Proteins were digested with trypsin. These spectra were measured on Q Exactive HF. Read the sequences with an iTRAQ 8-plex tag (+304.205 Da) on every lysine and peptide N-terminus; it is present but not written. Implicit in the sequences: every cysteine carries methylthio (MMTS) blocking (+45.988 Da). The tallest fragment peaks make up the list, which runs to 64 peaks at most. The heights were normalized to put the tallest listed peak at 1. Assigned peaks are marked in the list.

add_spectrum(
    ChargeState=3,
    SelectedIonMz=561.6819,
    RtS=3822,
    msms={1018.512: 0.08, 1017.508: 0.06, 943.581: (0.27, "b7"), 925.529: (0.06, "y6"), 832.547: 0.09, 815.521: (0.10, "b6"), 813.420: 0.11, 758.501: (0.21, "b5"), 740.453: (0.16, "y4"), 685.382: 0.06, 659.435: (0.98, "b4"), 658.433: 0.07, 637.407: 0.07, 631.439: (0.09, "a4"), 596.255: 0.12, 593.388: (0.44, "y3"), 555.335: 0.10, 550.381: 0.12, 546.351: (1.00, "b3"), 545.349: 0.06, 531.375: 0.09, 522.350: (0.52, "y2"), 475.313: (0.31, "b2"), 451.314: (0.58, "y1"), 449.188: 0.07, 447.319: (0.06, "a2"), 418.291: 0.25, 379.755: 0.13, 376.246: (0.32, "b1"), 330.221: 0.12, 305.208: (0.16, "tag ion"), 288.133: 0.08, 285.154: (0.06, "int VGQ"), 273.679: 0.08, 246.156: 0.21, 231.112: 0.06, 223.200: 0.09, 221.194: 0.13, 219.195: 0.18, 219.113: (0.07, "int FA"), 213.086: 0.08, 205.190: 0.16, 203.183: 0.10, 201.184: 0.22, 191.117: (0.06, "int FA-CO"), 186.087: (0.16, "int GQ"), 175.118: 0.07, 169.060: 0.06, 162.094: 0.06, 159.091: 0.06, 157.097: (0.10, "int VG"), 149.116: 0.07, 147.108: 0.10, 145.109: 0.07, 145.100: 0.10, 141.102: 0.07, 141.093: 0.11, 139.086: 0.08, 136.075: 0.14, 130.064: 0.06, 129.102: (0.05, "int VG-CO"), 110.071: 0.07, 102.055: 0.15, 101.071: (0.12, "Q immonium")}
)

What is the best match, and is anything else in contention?
AVALVGQFAAK
Conf.: 99%

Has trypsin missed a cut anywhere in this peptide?
The peptide contains none.

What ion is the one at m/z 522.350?
The signal at m/z 522.350 corresponds to y2, namely the last 2 residues (AK), charge 1+.